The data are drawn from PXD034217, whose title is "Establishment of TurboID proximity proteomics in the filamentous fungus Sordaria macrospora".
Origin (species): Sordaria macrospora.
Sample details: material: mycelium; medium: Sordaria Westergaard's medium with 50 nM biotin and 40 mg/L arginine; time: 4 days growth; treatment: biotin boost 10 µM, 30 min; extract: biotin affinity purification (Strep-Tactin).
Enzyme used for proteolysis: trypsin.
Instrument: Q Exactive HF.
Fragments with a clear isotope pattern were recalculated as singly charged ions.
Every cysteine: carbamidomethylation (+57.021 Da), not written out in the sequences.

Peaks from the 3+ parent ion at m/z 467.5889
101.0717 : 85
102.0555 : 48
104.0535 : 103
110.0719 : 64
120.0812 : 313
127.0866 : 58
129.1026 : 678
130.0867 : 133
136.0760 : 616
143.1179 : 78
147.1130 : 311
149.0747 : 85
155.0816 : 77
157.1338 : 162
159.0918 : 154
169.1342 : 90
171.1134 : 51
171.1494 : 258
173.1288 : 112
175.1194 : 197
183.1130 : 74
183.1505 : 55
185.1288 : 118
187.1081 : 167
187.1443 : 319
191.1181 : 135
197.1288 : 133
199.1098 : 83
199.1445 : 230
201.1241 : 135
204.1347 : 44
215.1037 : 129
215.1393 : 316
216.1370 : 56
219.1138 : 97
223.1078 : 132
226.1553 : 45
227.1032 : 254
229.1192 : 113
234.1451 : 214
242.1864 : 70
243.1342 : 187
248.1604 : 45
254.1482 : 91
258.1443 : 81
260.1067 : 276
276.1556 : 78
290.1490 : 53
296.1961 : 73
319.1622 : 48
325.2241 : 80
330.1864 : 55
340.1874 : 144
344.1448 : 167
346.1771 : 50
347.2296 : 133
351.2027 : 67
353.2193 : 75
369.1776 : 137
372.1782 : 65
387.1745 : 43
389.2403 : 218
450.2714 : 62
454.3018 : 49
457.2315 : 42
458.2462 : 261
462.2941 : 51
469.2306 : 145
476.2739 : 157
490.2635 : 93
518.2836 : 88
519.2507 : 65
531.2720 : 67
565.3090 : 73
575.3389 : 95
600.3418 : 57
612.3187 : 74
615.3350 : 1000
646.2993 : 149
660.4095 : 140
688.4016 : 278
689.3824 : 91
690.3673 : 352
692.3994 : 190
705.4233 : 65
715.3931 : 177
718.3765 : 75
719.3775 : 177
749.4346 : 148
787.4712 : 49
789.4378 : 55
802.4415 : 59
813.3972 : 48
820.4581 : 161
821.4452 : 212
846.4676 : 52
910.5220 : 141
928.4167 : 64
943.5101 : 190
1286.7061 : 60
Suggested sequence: VVMQPGVDVEISK
Confidence: almost certain
Modified residues: none | Elemental formula: C61H105N15O20S | Backbone bonds with an ion: 10 of 12 | Organism: Sordaria macrospora | Precursor neutral mass: 1399.745 Da
Matched peaks: immonium Q (101.0717); immonium E (102.0555); immonium M (104.0535); y1-H2O (129.1026); y1-NH3 (130.0867); y1 (147.1130); a2 (171.1494); b2 (199.1445); y2-H2O (216.1370); y2 (234.1451); b3 (330.1864); y3 (347.2296); b4 (458.2462); y4 (476.2739); y5 (575.3389); b6 (612.3187); y6 (690.3673); y7 (789.4378); y9 (943.5101)